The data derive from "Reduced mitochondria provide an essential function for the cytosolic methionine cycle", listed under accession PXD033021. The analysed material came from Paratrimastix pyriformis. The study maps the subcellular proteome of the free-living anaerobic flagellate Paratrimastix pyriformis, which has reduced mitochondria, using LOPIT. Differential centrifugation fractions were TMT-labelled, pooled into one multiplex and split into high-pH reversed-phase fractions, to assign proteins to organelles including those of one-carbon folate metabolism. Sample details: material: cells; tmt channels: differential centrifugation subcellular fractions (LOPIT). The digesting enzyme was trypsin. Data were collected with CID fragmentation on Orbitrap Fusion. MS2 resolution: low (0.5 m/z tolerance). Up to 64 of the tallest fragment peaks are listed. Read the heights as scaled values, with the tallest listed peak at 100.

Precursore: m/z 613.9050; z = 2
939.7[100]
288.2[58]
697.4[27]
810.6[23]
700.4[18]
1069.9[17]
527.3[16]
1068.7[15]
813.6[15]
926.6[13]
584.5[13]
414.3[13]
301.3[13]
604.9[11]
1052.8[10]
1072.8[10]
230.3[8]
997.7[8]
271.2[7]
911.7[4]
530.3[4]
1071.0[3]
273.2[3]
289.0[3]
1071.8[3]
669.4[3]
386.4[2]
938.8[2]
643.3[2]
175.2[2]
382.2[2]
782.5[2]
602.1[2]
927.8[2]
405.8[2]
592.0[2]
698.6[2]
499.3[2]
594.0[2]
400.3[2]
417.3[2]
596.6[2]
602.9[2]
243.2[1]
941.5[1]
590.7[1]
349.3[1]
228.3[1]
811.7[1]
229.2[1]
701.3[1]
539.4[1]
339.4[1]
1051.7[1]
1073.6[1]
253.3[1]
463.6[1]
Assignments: {"y1 +R": 175.2, "y2 +L": 288.2, "y3 +E": 417.3, "y4 +L": 530.3, "y5 +L": 643.3, "y6 +G": 700.4, "y7 +L": 813.6, "y8 +L": 926.6, "b1 +[+229.1629]-A": 301.3, "b2 +L": 414.3, "b3 +L": 527.3, "b4 +G": 584.5, "b5 +L": 697.4, "b6 +L": 810.6, "b7 +E": 939.7, "b8 +L": 1052.8, "y2-NH3": 271.2, "a1": 273.2, "a2": 386.4, "a7": 911.7, "precursor-H2O^2+": 604.9, "y6 iso1": 701.3, "b6 iso1": 811.7, "y8 iso1": 927.8}
Match: [+229.1629]-ALLGLLELR (confidence 99%)
PTMs: a TMT 6/10/11-plex tag on the N-terminus
Elemental formula: C54[13C]4H104N13[15N]O14
Monoisotopic mass: 1225.7961 Da
Mass error: -0.5 ppm
Intensity explained: 77%
Bond coverage: 8 of 8
Precursor neutral mass: 1225.795 Da